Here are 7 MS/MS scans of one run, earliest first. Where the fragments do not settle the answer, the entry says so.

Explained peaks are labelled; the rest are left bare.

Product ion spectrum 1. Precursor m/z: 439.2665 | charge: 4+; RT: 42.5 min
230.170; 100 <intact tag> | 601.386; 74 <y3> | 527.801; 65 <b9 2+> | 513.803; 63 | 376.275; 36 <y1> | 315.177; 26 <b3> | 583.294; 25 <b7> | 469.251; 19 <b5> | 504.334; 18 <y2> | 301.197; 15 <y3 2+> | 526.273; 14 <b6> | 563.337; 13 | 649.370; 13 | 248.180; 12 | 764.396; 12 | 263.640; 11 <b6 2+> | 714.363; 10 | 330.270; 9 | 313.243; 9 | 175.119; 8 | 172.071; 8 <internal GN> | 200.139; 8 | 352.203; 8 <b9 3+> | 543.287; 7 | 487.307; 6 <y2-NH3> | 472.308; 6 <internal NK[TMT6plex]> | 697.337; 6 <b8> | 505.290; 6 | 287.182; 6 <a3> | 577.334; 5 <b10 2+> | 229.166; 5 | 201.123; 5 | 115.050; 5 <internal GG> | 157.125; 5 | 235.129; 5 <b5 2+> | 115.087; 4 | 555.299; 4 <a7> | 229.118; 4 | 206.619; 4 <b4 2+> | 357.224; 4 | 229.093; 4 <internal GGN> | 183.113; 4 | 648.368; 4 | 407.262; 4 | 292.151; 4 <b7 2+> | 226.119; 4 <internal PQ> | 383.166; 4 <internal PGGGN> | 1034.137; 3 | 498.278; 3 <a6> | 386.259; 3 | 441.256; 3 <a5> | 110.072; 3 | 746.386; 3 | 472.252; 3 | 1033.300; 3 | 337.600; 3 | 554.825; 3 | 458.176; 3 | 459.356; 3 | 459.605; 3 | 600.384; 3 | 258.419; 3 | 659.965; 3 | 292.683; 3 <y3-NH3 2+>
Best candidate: RSAPGGGNK[TMT6plex]VPQK[TMT6plex]
How sure: 0.99
Alternative assignments: -

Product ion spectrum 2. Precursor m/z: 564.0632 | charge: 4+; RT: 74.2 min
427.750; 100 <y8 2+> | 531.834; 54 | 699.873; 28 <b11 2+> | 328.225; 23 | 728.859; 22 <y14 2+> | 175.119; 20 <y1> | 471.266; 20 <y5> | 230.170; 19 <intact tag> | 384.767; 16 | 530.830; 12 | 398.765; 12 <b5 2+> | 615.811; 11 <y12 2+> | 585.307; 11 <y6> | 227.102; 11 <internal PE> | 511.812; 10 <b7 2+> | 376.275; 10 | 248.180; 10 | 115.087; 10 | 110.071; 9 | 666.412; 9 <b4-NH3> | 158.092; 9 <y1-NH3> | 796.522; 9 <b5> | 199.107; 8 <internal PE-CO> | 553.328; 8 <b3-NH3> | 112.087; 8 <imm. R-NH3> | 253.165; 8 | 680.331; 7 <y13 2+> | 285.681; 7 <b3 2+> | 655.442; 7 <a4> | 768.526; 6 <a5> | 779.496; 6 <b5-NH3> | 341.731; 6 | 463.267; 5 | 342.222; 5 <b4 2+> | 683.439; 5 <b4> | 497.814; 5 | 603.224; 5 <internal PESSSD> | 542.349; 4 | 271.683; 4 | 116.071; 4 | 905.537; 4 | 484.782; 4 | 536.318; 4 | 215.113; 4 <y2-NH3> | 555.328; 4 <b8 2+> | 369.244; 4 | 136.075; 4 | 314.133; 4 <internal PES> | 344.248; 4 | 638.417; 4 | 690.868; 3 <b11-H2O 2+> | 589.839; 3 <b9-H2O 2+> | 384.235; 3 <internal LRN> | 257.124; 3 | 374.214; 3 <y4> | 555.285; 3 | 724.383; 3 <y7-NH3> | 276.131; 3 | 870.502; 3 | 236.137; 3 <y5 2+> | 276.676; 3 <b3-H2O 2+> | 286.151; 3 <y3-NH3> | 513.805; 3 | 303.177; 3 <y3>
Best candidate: [TMT6plex]-RPSILPESSSDLRNPAAGR with an M+1 precursor
How sure: 0.99
Alternative assignments: -

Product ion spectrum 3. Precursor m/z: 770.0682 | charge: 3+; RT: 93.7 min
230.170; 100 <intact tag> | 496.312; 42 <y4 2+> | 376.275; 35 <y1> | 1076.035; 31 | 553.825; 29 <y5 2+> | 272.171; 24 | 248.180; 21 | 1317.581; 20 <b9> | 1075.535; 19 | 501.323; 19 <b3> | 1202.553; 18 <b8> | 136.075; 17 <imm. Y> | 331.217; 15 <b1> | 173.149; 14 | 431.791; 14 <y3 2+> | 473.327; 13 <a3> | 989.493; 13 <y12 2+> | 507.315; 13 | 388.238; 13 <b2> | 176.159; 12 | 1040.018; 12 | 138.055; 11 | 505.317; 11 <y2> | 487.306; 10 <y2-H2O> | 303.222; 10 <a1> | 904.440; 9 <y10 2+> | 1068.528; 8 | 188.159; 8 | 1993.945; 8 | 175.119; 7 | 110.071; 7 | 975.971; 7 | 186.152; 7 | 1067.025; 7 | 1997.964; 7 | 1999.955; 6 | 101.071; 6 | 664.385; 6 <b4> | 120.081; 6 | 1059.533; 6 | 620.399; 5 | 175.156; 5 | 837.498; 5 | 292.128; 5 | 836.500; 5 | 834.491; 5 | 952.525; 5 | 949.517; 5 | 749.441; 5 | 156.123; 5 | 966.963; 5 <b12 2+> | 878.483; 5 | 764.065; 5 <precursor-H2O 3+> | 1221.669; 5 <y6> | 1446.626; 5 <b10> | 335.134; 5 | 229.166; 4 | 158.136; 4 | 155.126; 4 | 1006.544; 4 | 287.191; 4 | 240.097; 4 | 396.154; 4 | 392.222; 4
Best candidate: [TMT6plex]-TGLYN[Ammonia-loss]YYDDEK[TMT6plex]EK[TMT6plex]
How sure: 0.70
Alternative assignments: -

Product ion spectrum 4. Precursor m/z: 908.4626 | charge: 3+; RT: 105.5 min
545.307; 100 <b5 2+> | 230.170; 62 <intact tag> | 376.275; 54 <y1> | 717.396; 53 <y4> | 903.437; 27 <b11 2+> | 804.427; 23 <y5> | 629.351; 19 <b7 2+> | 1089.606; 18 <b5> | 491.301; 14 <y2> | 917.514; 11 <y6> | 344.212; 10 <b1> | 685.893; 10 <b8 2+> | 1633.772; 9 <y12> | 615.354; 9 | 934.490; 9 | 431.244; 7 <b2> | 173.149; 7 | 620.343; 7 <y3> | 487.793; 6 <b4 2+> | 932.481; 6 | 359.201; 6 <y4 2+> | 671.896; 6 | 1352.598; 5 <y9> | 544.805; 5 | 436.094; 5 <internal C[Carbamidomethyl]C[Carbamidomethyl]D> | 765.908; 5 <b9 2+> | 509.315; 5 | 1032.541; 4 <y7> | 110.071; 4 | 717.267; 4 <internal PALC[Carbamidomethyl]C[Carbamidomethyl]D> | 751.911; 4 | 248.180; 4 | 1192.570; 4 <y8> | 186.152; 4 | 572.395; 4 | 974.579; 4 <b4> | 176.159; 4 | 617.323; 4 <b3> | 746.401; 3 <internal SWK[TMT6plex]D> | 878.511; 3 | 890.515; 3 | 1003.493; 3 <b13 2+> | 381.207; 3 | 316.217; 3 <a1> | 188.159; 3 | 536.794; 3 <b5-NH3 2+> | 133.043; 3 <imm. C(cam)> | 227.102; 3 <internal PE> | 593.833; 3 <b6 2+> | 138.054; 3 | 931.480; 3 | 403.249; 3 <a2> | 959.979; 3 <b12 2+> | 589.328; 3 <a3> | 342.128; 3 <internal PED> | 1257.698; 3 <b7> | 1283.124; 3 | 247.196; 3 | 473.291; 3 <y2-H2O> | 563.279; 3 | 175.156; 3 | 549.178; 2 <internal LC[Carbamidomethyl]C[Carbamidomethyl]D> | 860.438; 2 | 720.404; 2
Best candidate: [TMT6plex]-NSWK[TMT6plex]DPALC[Carbamidomethyl]C[Carbamidomethyl]DLSPEDK[TMT6plex] with an M+1 precursor
How sure: 0.99
Alternative assignments: -

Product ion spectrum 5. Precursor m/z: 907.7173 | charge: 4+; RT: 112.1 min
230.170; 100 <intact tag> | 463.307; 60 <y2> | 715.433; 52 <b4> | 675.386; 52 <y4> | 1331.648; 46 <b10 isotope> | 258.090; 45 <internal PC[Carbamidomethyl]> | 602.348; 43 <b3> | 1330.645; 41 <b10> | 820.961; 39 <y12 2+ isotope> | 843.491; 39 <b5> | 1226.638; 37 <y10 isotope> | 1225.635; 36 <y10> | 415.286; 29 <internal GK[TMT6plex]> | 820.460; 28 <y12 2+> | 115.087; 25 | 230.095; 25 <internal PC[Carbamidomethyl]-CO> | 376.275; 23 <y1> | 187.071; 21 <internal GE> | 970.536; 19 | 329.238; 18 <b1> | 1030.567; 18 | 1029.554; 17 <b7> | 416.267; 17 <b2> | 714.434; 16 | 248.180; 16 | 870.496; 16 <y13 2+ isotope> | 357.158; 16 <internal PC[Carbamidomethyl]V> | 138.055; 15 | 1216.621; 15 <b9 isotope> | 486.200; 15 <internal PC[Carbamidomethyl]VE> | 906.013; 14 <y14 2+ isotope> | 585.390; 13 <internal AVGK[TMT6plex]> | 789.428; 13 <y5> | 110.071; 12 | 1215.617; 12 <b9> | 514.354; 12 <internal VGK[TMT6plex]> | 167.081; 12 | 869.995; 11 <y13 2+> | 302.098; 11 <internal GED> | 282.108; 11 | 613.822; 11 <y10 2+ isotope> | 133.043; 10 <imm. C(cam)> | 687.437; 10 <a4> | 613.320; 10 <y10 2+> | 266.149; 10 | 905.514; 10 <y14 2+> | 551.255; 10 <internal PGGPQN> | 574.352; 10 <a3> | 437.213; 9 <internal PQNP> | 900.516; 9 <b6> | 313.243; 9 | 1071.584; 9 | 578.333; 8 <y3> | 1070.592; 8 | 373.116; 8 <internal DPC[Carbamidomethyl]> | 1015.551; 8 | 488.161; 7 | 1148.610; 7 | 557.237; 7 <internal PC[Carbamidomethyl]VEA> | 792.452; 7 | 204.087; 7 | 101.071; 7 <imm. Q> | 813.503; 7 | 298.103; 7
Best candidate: [TMT6plex]-VSWIQGEGEDPC[Carbamidomethyl]VEAVGK[TMT6plex]PGGPQNPDSK[TMT6plex] with an M+3 precursor
How sure: 0.98
Alternative assignments: -

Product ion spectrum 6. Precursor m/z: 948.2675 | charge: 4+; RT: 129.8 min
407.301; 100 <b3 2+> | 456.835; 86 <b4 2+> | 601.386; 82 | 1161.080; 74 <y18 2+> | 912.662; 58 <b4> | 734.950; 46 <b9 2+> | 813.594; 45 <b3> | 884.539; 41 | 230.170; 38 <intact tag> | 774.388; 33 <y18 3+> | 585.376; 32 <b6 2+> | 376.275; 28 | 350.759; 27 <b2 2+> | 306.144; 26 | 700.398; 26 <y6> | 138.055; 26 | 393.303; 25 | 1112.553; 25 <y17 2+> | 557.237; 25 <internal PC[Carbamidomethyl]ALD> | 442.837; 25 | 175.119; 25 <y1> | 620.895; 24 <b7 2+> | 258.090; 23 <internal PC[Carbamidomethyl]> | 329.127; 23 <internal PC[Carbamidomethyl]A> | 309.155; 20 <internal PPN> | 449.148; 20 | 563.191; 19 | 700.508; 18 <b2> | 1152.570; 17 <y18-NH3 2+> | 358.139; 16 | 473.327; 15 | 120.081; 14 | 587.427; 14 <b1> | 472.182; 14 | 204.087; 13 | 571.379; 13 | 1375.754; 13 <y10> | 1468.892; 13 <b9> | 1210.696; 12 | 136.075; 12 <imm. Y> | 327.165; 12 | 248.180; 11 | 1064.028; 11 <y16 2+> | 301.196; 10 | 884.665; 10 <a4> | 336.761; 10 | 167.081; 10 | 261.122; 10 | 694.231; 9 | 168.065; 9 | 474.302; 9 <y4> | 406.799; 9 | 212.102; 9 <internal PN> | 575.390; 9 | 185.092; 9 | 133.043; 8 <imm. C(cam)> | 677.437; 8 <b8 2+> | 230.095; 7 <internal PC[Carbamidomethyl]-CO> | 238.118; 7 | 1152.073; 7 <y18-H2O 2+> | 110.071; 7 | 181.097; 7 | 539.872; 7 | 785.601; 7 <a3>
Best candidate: [TMT6plex]-K[TMT6plex]LLVPC[Carbamidomethyl]ALDPPNTNC[Carbamidomethyl]YVC[Carbamidomethyl]ASK[TMT6plex]PEVTVR with an M+1 precursor
How sure: 0.99
Alternative assignments: -

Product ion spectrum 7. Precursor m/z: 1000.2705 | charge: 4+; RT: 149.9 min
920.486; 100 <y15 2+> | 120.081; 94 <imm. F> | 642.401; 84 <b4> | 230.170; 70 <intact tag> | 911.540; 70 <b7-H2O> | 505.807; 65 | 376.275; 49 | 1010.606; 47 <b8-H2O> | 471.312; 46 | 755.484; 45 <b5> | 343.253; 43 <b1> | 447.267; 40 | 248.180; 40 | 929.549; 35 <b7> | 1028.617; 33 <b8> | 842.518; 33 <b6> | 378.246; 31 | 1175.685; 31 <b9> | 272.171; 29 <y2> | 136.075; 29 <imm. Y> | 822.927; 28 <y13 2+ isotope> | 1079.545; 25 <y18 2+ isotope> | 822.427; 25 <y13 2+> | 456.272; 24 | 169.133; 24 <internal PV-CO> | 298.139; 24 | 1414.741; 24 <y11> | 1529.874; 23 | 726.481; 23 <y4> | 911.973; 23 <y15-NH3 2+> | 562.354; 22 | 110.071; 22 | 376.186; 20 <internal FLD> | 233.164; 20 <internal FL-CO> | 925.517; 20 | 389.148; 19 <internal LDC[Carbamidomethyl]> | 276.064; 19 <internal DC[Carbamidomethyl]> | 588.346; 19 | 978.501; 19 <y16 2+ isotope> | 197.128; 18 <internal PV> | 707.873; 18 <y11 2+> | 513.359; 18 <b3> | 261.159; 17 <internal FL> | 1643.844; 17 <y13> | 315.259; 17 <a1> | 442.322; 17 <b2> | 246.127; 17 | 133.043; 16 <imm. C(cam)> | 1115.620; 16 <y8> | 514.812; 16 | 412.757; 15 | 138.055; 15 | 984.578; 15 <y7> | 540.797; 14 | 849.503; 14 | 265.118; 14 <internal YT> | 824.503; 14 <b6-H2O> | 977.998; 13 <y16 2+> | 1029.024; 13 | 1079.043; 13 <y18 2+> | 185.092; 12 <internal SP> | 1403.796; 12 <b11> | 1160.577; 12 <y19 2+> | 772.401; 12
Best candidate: [TMT6plex]-LVAEISSVFLDC[Carbamidomethyl]LYTTDPVTQGNQMNGSPK[TMT6plex]PR with an M+2 precursor
How sure: 0.99
Alternative assignments: -

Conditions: The sample was prepared from Mus musculus. Recorded for this sample: material: primary lung fibroblasts; tmt channels: control, hypoosmotic, hyperosmotic, low temperature, high temperature (duplicates) mixed in one run. Digestion protease: trypsin. Spectra were recorded on Q Exactive using HCD fragmentation.